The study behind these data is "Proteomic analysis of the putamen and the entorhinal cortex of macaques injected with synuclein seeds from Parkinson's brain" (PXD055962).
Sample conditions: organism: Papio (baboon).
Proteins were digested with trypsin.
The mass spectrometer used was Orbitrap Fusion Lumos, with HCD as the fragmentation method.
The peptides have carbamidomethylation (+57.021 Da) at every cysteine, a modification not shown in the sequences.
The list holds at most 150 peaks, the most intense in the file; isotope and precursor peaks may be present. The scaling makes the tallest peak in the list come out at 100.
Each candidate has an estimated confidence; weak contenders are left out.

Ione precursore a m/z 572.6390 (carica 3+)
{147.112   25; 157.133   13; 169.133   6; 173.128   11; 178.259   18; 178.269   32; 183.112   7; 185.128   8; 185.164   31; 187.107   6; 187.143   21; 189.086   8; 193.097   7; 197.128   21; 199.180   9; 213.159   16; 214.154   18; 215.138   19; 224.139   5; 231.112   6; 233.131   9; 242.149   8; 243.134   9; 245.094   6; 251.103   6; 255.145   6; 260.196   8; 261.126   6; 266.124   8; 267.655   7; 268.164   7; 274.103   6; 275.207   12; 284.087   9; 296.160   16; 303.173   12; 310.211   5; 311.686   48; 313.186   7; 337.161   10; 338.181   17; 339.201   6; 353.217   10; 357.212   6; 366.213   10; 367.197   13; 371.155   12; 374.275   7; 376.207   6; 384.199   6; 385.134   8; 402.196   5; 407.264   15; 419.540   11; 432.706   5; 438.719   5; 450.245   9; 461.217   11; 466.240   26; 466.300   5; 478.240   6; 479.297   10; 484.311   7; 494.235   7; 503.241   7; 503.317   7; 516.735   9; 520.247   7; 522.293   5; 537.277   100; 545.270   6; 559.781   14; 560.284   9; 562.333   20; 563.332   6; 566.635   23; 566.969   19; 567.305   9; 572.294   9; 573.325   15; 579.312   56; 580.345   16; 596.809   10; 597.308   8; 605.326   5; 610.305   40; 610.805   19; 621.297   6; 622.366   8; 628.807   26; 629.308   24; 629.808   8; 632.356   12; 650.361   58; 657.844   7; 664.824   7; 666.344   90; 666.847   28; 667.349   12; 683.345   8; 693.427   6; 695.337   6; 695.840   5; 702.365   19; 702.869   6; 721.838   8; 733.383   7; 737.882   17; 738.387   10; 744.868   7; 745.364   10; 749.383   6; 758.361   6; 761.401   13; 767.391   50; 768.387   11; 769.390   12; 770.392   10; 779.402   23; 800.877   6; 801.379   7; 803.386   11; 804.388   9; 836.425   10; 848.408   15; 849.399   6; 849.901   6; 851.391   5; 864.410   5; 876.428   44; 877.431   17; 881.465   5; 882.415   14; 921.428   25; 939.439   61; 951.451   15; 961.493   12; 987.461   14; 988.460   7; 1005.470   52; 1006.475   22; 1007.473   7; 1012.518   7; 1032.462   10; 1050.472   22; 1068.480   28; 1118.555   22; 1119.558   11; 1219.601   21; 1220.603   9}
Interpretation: QLAALTLEDEEEVKK [near certain]
Formula: C74H126N18O28; Precursor mass error: -2.2 ppm; Intensity explained: 29%; Backbone bonds with an ion: 12 of 14; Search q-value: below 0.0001; Source protein: 1-phosphatidylinositol 4,5-bisphosphate phosphodiesterase (PLCB1, A0A096NVH5); Position in protein: 826-840; Neutral mass: 1714.895 Da; Residues the ladder does not order: Q1-L2, A4-L5
Ion assignments: 147.112 -> y1 +K, 275.207 -> y2 +K, 374.275 -> y3 +V, 503.317 -> y4 +E, 632.356 -> y5 +E, 761.401 -> y6 +E, 876.428 -> y7 +D, 438.719 -> y7^2, 1005.470 -> y8 +E, 503.241 -> y8^2, 1118.555 -> y9 +L, 559.781 -> y9^2, 1219.601 -> y10 +T, 610.305 -> y10^2, 702.365 -> y12^2 +AL, 737.882 -> y13^2 +A, 242.149 -> b2 +QL, 313.186 -> b3 +A, 987.461 -> y8-H2O, 494.235 -> y8-H2O^2, 657.844 -> y11-H2O^2, 224.139 -> b2-H2O, 296.160 -> b3-NH3, 366.213 -> b4-H2O, 367.197 -> b4-NH3, 479.297 -> b5-H2O, 580.345 -> b6-H2O, 693.427 -> b7-H2O, 214.154 -> a2, 566.635 -> prec-H2O^3, 339.201 -> int. EVK-H2O, 357.212 -> int. EVK, 560.284 -> y9^2 isotope, 566.969 -> prec-H2O^3 isotope, 567.305 -> prec-H2O^3 2nd isotope, 610.805 -> y10^2 isotope, 702.869 -> y12^2 isotope, 738.387 -> y13^2 isotope, 877.431 -> y7 isotope, 988.460 -> y8-H2O isotope, 1006.475 -> y8 isotope, 1007.473 -> y8 2nd isotope, 1119.558 -> y9 isotope, 1220.603 -> y10 isotope